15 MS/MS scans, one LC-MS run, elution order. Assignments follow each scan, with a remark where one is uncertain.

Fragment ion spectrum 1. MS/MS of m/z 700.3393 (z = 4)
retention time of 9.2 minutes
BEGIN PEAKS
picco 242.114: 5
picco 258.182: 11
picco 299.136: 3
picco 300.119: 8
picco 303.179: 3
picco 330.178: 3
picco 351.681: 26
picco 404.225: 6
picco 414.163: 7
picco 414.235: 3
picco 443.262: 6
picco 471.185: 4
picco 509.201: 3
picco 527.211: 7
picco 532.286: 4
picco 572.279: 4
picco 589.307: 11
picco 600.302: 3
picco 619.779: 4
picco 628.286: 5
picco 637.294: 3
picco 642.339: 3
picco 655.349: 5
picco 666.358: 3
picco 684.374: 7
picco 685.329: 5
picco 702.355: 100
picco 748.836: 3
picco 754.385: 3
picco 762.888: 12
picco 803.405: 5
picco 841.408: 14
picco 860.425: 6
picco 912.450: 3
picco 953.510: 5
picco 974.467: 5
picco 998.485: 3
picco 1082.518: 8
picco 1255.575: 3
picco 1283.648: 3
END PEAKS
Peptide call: unknown
Measured neutral mass: 2797.328 Da

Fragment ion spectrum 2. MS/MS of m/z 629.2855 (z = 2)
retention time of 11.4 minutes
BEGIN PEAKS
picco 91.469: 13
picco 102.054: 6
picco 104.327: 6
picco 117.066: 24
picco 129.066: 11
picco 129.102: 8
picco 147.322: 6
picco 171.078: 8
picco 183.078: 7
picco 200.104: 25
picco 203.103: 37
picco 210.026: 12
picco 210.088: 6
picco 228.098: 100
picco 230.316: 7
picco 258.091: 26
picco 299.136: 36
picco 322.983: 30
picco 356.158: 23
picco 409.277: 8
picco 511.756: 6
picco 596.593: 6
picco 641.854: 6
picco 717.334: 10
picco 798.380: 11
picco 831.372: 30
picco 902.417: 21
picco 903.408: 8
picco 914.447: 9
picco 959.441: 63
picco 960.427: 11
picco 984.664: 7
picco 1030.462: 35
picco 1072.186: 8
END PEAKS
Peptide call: (+27.99)-AQAGANTRPC(+57.02)PS 0.90
Elemental formula: C49H80N18O19S; Mass error: -0.3 ppm; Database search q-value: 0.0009; Measured neutral mass: 1256.556 Da; Order not shown by the fragments: A1-Q2, T7-R8, P9-C10, P11-S12
Fragment matches: 129.07 (AG internal), 200.10 (a2), 203.10 (y2), 210.09 (b2-H2O), 228.10 (b2), 258.09 (PC(+57.02) internal), 299.14 (b3), 356.16 (b4), 717.33 (y6), 798.38 (b8), 831.37 (y7), 902.42 (y8), 959.44 (y9), 1030.46 (y10)

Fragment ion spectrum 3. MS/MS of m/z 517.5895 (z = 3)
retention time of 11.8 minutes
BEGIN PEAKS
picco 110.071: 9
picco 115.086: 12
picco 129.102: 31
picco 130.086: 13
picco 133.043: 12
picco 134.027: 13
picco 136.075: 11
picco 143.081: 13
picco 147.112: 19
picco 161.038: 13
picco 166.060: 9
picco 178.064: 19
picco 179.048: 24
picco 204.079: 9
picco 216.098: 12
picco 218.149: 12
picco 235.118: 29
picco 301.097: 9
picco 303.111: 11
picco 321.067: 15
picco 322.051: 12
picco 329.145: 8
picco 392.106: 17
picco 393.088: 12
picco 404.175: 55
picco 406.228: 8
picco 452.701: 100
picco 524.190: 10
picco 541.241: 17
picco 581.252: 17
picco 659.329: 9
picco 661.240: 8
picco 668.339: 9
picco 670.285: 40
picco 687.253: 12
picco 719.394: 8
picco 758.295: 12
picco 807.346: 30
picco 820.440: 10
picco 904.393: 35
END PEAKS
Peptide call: SQEEEKTEALTSAK 0.90
Elemental formula: C63H107N17O28; Mass error: -0.3 ppm; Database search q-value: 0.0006; Measured neutral mass: 1549.747 Da; Order not shown by the fragments: S1-Q2, E3-K6, E8-L10, T11-S12
Fragment matches: 129.10 (y1-H2O), 130.09 (y1-NH3), 147.11 (y1), 216.10 (b2), 218.15 (y2), 406.23 (y4), 659.33 (y12-H2O 2+), 668.34 (y12 2+), 719.39 (y7), 820.44 (y8)

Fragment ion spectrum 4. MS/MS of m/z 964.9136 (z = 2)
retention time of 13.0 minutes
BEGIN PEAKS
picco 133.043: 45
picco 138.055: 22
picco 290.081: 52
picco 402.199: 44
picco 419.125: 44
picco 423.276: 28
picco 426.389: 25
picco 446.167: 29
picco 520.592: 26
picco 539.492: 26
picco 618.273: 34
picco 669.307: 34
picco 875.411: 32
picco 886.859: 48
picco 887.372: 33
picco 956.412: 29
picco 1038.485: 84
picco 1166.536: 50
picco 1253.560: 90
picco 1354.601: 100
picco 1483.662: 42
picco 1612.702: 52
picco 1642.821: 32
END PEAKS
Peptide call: GVC(+57.02)EETSGAYEKTDTD(-18.01)GK 0.65; or GVC(+57.02)EETSGAYEKTDT(-18.01)DGK 0.20
Measured neutral mass: 1927.813 Da
Fragment matches, assuming the first: 133.04 (C(cam) immonium), 290.08 (C(+57.02)E internal), 402.20 (y4), 419.13 (C(+57.02)EE internal), 446.17 (b4), 618.27 (y6), 669.31 (y13-NH3 2+), 875.41 (y8), 886.86 (y16 2+), 956.41 (precursor-NH3 2+), 1038.49 (y9), 1166.54 (y11), 1253.56 (y12), 1354.60 (y13), 1483.66 (y14), 1612.70 (y15)

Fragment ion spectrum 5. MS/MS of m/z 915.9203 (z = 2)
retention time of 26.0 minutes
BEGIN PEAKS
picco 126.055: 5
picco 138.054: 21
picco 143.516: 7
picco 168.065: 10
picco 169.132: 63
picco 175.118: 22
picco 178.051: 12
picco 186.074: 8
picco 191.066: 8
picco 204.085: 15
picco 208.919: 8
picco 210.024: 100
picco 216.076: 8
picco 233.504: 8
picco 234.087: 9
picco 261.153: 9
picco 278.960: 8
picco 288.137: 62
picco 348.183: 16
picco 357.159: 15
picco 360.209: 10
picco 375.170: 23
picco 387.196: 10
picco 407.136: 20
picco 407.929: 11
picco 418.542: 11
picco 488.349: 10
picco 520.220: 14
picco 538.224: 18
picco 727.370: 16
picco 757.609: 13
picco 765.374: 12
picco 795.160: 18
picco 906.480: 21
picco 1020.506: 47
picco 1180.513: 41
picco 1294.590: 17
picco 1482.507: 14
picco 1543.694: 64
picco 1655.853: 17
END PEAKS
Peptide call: (+43.01)-IMSYIC(+57.02)SQQDTLSNK 0.70
Measured neutral mass: 1829.826 Da
Fragment matches: 261.15 (y2), 288.14 (b2), 348.18 (y3), 357.16 (b3-H2O), 375.17 (b3), 520.22 (b4-H2O), 538.22 (b4), 1020.51 (y9), 1180.51 (y10), 1543.69 (y13)

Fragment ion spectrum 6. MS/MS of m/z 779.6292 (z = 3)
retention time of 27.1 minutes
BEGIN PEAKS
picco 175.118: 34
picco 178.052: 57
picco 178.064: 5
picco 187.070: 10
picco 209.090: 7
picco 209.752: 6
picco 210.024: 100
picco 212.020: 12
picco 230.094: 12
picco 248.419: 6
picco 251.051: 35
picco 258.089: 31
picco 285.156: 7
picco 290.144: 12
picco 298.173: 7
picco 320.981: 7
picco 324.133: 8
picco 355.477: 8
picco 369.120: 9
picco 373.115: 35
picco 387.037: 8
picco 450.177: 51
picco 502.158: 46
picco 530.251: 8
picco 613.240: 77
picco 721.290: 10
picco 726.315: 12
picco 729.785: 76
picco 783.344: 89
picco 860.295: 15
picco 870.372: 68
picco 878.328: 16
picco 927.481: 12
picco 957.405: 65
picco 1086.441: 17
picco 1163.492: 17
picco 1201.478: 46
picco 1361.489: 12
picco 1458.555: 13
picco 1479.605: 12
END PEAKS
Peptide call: GESC(+57.02)SDLEPC(+57.02)DESSGLYC(+57.02)DR isolated at M+1 0.99
Elemental formula: C90H138N26O41S3; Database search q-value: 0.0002; Measured neutral mass: 2335.866 Da (M+1 peak); Order not shown by the fragments: G1-E2, S3-E8
Fragment matches: 175.12 (y1), 187.07 (b2), 230.09 (PC(+57.02)-CO internal), 258.09 (PC(+57.02) internal), 290.14 (y2), 373.12 (PC(+57.02)D internal), 450.18 (y3), 502.16 (EPC(+57.02)D internal), 613.24 (y4), 726.32 (y5), 729.79 (y12 2+), 783.34 (y6), 860.30 (b8-H2O), 870.37 (y7), 878.33 (b8), 957.41 (y8), 1086.44 (y9), 1201.48 (y10), 1361.49 (y11), 1458.56 (y12)

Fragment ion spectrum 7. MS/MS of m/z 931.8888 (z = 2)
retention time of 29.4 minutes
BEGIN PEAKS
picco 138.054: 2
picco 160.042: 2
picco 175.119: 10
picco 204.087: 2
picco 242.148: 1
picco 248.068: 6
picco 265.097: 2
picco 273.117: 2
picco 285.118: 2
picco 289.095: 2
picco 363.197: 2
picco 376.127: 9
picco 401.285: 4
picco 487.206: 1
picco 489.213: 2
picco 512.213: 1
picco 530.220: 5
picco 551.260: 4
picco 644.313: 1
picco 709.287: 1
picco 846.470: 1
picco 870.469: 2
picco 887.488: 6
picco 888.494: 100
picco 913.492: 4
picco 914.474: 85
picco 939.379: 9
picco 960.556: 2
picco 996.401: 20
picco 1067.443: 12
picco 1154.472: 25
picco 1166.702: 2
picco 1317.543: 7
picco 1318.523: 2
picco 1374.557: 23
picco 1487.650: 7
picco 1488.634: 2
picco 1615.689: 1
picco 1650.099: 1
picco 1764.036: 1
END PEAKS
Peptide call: SC(+57.02)QLGYSAGPC(+57.02)MGMTSR 0.99
Elemental formula: C73H119N23O26S4; Mass error: +2.7 ppm; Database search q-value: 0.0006; Measured neutral mass: 1861.763 Da; Order not shown by the fragments: S1-C2, P10-M12, G13-M14, T15-S16
Fragment matches: 175.12 (y1), 248.07 (b2), 363.20 (y3), 376.13 (b3), 489.21 (b4), 551.26 (y5), 709.29 (b6), 939.38 (y8), 996.40 (y9), 1067.44 (y10), 1154.47 (y11), 1317.54 (y12), 1374.56 (y13), 1487.65 (y14), 1615.69 (y15)

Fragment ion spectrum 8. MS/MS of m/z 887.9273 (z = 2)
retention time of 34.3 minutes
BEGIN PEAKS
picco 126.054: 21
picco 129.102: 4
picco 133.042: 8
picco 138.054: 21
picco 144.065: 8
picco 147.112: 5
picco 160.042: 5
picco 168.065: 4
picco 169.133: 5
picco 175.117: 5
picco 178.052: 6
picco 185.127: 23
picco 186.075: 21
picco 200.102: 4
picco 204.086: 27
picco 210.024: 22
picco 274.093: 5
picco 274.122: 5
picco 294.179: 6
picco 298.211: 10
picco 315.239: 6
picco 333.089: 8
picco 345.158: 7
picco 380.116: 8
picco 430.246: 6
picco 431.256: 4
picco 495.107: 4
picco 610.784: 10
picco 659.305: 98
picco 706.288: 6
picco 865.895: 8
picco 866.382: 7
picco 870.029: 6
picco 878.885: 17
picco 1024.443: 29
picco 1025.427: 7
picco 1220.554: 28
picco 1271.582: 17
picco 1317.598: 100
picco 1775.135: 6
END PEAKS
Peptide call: LALC(+57.02)PPVS(+27.99)ASC(+57.02)SEVTR 0.25; or LALC(+57.02)PPVSAS(+27.99)C(+57.02)SEVTR 0.25; or LALC(+57.02)PPVSASC(+57.02)S(+27.99)EVTR 0.20; or LALC(+57.02)PPVSASC(+57.02)SEVT(+27.99)R 0.20
Measured neutral mass: 1773.840 Da
Fragment matches, assuming the first: 133.04 (C(cam) immonium), 175.12 (y1), 185.13 (b2), 274.12 (LC(+57.02) internal), 294.18 (PPV internal), 298.21 (b3), 345.16 (ALC(+57.02) internal), 610.78 (y11 2+), 659.31 (y12 2+), 1024.44 (y9), 1220.55 (y11), 1271.58 (b12), 1317.60 (y12)

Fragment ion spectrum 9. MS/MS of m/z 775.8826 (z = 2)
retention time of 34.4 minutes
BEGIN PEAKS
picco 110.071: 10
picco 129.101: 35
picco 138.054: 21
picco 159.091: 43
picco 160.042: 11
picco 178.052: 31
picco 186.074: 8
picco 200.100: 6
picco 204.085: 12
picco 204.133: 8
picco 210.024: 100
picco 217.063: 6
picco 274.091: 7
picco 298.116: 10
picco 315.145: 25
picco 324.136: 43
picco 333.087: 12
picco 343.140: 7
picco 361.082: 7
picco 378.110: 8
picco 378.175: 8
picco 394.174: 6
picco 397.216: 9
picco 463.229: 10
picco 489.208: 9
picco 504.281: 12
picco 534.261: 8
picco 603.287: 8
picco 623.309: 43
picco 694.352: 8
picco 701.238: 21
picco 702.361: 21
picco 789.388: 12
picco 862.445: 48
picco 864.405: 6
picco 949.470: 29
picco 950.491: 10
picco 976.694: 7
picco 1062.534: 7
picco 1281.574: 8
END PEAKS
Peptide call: SSWQLSPAAPEHVAA 0.90
Elemental formula: C69H103N19O22; Mass error: -1.2 ppm; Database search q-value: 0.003; Measured neutral mass: 1549.751 Da; Order not shown by the fragments: S1-Q4, P7-A8, P10-E11, H12-A15
Fragment matches: 110.07 (H immonium), 159.09 (W immonium), 343.14 (b3-H2O), 397.22 (y4), 463.23 (PEHV internal), 489.21 (b4), 603.29 (PAAPEH internal), 623.31 (y6), 694.35 (y7), 862.45 (y9), 949.47 (y10)

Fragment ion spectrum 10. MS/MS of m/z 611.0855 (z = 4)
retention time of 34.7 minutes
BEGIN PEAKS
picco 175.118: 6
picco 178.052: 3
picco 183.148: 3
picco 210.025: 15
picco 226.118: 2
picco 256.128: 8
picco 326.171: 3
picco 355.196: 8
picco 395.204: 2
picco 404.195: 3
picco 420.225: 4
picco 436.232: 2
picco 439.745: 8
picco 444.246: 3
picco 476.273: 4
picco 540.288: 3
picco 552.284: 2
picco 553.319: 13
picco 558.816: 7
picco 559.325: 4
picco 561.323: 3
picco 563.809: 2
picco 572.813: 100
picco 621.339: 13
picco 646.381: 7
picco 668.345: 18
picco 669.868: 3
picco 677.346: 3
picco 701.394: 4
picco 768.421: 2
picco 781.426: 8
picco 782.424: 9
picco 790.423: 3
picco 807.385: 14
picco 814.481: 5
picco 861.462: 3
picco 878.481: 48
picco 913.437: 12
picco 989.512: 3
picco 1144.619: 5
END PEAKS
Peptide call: (+27.99)-NLVLHSARPGAPPPQPLDLQHR 0.35
Measured neutral mass: 2440.313 Da
Fragment matches: 175.12 (y1), 226.12 (PQ internal), 256.13 (b2), 326.17 (PLD internal), 355.20 (b3), 420.23 (PPPQ internal), 439.75 (y7 2+), 553.32 (y4), 563.81 (b11-H2O 2+), 572.81 (b11 2+), 621.34 (b12 2+), 668.35 (y5), 669.87 (b13 2+), 781.43 (y6), 782.42 (b15 2+), 861.46 (y7-NH3), 878.48 (y7), 989.51 (y8-NH3), 1144.62 (b11)

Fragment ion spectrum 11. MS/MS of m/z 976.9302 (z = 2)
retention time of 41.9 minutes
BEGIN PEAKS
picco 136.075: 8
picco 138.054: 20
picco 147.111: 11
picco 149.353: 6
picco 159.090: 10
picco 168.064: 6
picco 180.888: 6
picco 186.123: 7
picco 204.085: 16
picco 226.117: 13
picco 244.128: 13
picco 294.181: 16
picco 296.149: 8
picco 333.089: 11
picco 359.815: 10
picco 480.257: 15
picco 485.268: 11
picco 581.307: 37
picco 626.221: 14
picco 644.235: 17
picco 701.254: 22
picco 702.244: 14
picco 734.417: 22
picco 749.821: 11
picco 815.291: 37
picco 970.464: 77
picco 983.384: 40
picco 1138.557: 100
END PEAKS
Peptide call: C(+57.02)Q(-17.03)DKEGNPAPEYTWFK 0.70
Measured neutral mass: 1951.846 Da
Fragment matches: 136.08 (Y immonium), 147.11 (y1), 159.09 (W immonium), 244.13 (DK internal), 294.18 (y2), 480.26 (y3), 581.31 (y4), 626.22 (b5-H2O), 644.24 (b5), 701.25 (b6), 815.29 (b7), 970.46 (y7), 983.38 (b9), 1138.56 (y9)

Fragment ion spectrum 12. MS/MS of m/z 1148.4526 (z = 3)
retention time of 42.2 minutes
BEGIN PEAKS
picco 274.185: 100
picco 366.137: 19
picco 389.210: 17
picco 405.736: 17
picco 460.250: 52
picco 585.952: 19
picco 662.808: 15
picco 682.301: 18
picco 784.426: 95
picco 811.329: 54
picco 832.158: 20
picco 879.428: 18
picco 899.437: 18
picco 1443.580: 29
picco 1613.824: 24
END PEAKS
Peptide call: DGLC(+57.02)HVEC(+57.02)NNMLNDFDDGDC(+57.02)C(+57.02)DPQVADVR isolated at M+3 0.85
Elemental formula: C135H206N42O54S5; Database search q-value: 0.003; Measured neutral mass: 3442.336 Da (M+3 peak); Order not shown by the fragments: D1-V6, C8-L12, N13-C21, P23-V25, V28-R29
Fragment matches: 274.19 (y2), 389.21 (y3), 460.25 (y4), 682.30 (b6), 784.43 (y7), 811.33 (b7), 899.44 (y8), 1443.58 (b12)

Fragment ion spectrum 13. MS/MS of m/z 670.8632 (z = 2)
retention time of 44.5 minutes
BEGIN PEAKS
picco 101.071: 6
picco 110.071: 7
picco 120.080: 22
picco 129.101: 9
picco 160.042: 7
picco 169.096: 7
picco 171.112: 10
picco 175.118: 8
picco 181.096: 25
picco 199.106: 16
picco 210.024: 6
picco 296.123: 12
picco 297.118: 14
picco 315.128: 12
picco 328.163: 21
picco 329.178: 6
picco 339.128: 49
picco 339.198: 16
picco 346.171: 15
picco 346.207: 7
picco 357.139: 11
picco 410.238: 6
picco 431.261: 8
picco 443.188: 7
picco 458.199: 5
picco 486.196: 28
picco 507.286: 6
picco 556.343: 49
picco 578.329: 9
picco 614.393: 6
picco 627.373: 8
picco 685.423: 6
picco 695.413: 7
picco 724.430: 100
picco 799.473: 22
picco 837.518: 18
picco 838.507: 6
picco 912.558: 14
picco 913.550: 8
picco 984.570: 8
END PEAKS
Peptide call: (+43.01)-DPTFIPAPIQAK 0.85
Elemental formula: C62H97N15O18; Mass error: -1.3 ppm; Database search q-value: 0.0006; Measured neutral mass: 1339.712 Da; Order not shown by the fragments: D1-T3, P8-I9, Q10-K12
Fragment matches: 101.07 (Q immonium), 120.08 (F immonium), 129.10 (y1-H2O), 169.10 (PA internal), 171.11 (PT-CO internal), 181.10 (PT-H2O internal), 199.11 (PT internal), 329.18 (y3-NH3), 339.13 (b3-H2O), 339.20 (PIQ internal), 346.21 (y3), 357.14 (b3), 410.24 (APIQ internal), 486.20 (b4-H2O), 556.34 (y5), 578.33 (PAPIQA internal), 627.37 (y6), 724.43 (y7), 837.52 (y8), 984.57 (y9)

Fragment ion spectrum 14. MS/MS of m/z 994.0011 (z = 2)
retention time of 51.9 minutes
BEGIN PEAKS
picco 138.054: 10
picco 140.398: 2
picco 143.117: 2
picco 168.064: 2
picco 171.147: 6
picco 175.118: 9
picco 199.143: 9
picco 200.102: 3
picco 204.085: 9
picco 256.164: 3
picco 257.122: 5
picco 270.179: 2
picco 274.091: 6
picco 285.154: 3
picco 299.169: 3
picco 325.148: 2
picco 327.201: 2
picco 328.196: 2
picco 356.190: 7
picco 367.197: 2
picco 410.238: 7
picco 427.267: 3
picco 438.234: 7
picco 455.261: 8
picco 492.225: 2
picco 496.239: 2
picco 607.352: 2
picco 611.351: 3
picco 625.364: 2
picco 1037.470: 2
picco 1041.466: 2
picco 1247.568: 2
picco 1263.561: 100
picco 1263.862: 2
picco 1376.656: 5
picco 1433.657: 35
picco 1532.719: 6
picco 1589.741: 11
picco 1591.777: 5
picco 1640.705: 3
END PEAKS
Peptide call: VVAQGVGIPED(-18.01)SIFTMADR 0.55; or VVAQGVGIPEDSIFT(-18.01)MADR 0.20; or VVAQGVGIPEDSIFTMAD(-18.01)R 0.05
Measured neutral mass: 1985.988 Da
Fragment matches, assuming the first: 171.15 (a2), 175.12 (y1), 199.14 (b2), 200.10 (AQ internal), 257.12 (AQG internal), 270.18 (b3), 285.15 (QGV internal), 299.17 (VAQ internal), 327.20 (GVGI internal), 356.19 (VAQG internal), 427.27 (a5), 438.23 (b5-NH3), 455.26 (b5), 492.23 (y4), 611.35 (b7), 1037.47 (y9), 1263.56 (y11), 1376.66 (y12), 1433.66 (y13), 1532.72 (y14), 1589.74 (y15)

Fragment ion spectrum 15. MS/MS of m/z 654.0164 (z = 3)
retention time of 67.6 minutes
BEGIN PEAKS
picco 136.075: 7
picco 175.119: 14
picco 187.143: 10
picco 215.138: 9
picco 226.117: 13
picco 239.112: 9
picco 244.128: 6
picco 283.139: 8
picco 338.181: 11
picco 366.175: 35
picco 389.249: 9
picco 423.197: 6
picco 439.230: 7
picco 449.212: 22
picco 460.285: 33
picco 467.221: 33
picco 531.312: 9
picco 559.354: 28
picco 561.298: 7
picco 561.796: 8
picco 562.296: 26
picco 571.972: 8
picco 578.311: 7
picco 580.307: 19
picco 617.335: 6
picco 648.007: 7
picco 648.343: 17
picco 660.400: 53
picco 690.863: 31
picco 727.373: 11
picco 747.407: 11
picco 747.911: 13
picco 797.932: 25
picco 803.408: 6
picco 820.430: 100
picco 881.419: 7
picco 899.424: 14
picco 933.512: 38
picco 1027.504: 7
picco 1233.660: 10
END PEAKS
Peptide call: (+27.99)-SLHTLFGDKLC(+57.02)TVATLR 0.85
Elemental formula: C86H142N24O26S; Mass error: +1.3 ppm; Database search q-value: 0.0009; Measured neutral mass: 1959.027 Da; Order not shown by the fragments: S1-H3, G7-D8, T15-L16
Fragment matches: 175.12 (y1), 187.14 (TL-CO internal), 215.14 (TL internal), 239.11 (HT internal), 244.13 (DK internal), 338.18 (a3), 366.18 (b3), 389.25 (y3), 439.23 (a4), 449.21 (b4-H2O), 460.29 (y4), 467.22 (b4), 531.31 (y9 2+), 559.35 (y5), 561.80 (b10-H2O 2+), 562.30 (b5-H2O), 580.31 (b5), 617.34 (y11 2+), 648.01 (precursor-H2O 3+), 648.34 (precursor-NH3 3+), 660.40 (y6), 690.86 (y12 2+), 727.37 (b6), 747.41 (y13 2+), 747.91 (y13 2+ M+1), 797.93 (y14 2+), 803.41 (y7-NH3), 820.43 (y7), 881.42 (b8-H2O), 899.42 (b8), 933.51 (y8), 1027.50 (b9), 1233.66 (y11)

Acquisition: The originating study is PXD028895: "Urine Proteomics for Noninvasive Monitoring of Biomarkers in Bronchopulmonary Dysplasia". The sample derives from Homo sapiens. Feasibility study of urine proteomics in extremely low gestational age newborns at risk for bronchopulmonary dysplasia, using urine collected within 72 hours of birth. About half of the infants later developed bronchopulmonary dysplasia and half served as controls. Sample details: material: urine; time: within 72 hours of birth; extract: MStern Blotting tryptic digest. Proteins were proteolysed with trypsin. The fragmentation method was HCD, and the measurements were made on Q Exactive.